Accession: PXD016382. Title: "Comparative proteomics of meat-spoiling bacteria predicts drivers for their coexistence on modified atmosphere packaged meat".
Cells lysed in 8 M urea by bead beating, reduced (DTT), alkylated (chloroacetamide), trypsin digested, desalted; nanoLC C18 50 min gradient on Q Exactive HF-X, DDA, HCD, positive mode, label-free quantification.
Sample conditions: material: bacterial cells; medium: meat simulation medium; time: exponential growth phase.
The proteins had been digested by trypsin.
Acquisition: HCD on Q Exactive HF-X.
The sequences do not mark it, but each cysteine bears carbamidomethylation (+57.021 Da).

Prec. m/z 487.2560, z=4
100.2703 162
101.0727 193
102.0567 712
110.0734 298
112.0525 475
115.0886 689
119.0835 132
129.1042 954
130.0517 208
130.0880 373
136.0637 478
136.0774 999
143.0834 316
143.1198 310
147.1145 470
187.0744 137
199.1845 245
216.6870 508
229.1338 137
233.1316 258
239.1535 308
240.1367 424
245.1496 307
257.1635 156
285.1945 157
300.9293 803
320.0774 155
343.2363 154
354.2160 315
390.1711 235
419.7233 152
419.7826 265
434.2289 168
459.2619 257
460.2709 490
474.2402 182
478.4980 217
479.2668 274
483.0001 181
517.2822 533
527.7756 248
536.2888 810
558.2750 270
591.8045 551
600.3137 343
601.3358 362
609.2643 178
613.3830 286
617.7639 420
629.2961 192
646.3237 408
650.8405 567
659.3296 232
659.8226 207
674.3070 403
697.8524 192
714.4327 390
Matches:
#1 KQPYETQNNETNRPVK (prob. 0.99)
Modified residues: none | Formula: C82H132N26O29 | Theoretical neutral mass: 1944.9654 Da | Mass error: +15.2 ppm | Bonds covered: 11 of 15 | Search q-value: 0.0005 | Neutral mass: 1944.995 Da | Residues the ladder does not order: K1-Q2, N9-E10, N12-R13, P14-V15
Assigned peaks: {"147.1145": "y_1+", "343.2363": "y_3+", "613.3830": "y_5+", "714.4327": "y_6+", "479.2668": "y_8++", "536.2888": "y_9++", "600.3137": "y_10++", "650.8405": "y_11++", "434.2289": "y_11+++", "257.1635": "b_2+", "354.2160": "b_3+", "517.2822": "b_4+", "646.3237": "b_5+", "129.1042": "y_1-H2O+", "130.0880": "y_1-NH3+", "527.7756": "y_9-NH3++", "591.8045": "y_10-NH3++", "239.1535": "b_2-H2O+", "240.1367": "b_2-NH3+", "629.2961": "b_5-NH3+", "483.0001": "prec-NH3++++", "390.1711": "int(PYE)", "101.0727": "Q immonium", "102.0567": "E immonium", "136.0774": "Y immonium"}